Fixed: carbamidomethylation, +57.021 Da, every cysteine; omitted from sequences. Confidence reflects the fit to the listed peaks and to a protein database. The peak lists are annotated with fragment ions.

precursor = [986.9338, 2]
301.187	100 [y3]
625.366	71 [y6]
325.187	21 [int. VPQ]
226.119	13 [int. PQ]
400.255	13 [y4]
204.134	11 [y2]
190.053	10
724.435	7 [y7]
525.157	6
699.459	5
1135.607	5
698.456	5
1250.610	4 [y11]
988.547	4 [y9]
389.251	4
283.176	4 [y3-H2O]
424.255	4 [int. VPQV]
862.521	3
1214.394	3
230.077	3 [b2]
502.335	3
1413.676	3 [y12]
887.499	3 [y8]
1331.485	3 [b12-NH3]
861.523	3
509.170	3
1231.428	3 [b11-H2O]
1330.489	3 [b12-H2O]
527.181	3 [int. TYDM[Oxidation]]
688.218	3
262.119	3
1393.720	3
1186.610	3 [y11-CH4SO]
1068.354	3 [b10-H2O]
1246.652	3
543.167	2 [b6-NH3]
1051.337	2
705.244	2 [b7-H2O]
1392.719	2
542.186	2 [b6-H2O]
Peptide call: DNGDGTYDM[Oxidation]TYVPQVPGK
Conf.: confident
PTMs: oxidation on M9; Chemical formula: C84H125N21O32S; Error: +0.5 ppm; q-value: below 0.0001; Precursor neutral mass: 1971.853 Da; Order taken from the database: D1-N2, G3-T6, D8-M9, P13-Q14, G17-K18

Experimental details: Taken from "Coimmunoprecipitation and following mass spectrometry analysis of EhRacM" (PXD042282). Source organism: Entamoeba histolytica HM-1:IMSS. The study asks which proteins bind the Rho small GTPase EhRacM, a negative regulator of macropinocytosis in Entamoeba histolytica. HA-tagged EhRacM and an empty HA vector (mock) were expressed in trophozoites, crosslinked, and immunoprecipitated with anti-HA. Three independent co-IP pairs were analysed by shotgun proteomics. Sample conditions: strain: HM-1:IMSS; material: trophozoites; genotype: empty vector (pEhEx-HA mock); treatment: DSP crosslinking; medium: BIS medium; extract: anti-HA co-immunoprecipitation eluate. The sample was digested using trypsin. Instrument for these spectra: Orbitrap Fusion Lumos.